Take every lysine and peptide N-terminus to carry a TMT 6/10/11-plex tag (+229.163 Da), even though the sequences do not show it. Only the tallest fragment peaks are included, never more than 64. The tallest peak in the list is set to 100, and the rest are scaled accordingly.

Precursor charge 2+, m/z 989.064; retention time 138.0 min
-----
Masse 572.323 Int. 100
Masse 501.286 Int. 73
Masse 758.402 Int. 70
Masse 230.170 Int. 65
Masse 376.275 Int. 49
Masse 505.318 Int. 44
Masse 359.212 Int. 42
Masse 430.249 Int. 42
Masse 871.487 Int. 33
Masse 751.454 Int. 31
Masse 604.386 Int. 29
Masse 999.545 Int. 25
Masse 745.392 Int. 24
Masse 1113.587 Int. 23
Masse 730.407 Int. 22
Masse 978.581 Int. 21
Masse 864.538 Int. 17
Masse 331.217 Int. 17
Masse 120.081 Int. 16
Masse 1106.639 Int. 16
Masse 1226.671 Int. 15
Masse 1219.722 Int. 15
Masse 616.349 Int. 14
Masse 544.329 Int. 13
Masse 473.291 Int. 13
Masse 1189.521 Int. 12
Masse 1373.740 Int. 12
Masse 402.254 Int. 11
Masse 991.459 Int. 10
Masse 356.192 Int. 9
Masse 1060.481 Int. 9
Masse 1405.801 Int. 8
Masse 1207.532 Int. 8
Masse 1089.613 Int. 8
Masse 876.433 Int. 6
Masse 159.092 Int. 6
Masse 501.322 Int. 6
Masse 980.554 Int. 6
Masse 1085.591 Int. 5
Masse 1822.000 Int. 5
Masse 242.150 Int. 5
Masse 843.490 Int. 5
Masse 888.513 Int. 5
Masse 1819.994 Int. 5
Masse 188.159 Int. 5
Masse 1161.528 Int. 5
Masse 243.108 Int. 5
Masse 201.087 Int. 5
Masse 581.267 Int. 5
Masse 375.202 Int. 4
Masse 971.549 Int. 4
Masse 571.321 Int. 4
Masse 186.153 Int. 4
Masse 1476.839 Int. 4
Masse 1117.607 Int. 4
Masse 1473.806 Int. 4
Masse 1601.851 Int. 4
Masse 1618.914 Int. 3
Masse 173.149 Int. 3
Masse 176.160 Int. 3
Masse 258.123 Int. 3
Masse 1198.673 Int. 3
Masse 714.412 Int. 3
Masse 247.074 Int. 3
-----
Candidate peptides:
#1 EAAAWLQNLFVEK, secure
Mods: only the fixed ones
Monoisotopic mass: 1976.1137 Da
Intensity explained: 86%
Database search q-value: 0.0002
Source protein: 1-Acylglycerol-3-phosphate O-acyltransferase 3, isoform E (Agpat3, D5AEK7)
Residues: 284-296
Order not shown by the fragments: none
Fragment ions: 376.275: y1 | 505.318: y2 | 604.386: y3 | 751.454: y4 | 864.538: y5 | 978.581: y6 | 1106.639: y7 | 1219.722: y8 | 1405.801: y9 | 1476.839: y10 | 1618.914: y12 | 359.212: b1 | 430.249: b2 | 501.286: b3 | 572.323: b4 | 758.402: b5 | 871.487: b6 | 999.545: b7 | 1113.587: b8 | 1226.671: b9 | 1373.740: b10 | 1601.851: b12 | 1089.613: y7-17 | 730.407: y10-17(2+) | 331.217: a1 | 402.254: a2 | 473.291: a3 | 544.329: a4 | 843.490: a6 | 971.549: a7 | 1085.591: a8 | 1198.673: a9 | 980.554: prec-17(2+) | 242.150: int LQ | 243.108: int QN | 258.123: int AW | 356.192: int LQN | 375.202: int NLF | 120.081: imm. F | 159.092: imm. W | 230.170: tag ion

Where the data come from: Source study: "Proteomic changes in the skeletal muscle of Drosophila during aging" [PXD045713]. The material is from Drosophila melanogaster. Digestion protease: trypsin. How were the spectra acquired? On Orbitrap Fusion, using HCD.